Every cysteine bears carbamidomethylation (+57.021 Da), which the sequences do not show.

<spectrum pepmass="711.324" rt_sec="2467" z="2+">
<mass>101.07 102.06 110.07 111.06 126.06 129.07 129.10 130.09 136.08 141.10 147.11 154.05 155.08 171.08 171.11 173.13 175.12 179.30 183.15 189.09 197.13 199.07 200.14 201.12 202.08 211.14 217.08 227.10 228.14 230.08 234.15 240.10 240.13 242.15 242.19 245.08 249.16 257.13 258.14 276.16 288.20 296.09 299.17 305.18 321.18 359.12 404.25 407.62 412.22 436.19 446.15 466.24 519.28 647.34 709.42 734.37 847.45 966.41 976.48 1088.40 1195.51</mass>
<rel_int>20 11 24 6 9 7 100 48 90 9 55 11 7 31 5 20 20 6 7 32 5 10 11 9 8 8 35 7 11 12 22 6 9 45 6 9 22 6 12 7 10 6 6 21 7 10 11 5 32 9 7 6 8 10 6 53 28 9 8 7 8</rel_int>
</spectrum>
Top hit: SENDELSQDVASK
Posterior probability: 0.99
Not ruled out: n/a
Modifications: none
Molecular formula: C56H92N16O27
Matched intensity: 48%
Cleavages seen: 10 of 12
Source protein: Proteasome adapter and scaffold protein ECM29 (ECPAS, Q5VYK3)
Protein positions: 995-1007
Species: Homo sapiens
Measured neutral mass: 1420.633 Da
Order taken from the database: S1-E2, N3-D4
Matched peaks:
  129.10 y1-H2O
  147.11 y1
  734.37 y7
  130.09 y1-NH3
  217.08 b2
  189.09 a2
  847.45 y8
  234.15 y2
  305.18 y3
  101.07 Imm-Q
  258.14 internal VAS
  404.25 y4
  102.06 Imm-E
  199.07 b2-H2O
  359.12 internal END
  647.34 y6
  240.13 internal VAS-H2O
  519.28 y5
  446.15 b4

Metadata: Sample origin: Homo sapiens. Conditions of this sample: material: colon mucosa biopsy (sigmoid); clinical group: ulcerative colitis (non-inflamed tissue); method: nanoLC C18, Q Exactive Plus, positive DDA, label-free. Precursor fragmentation: HCD.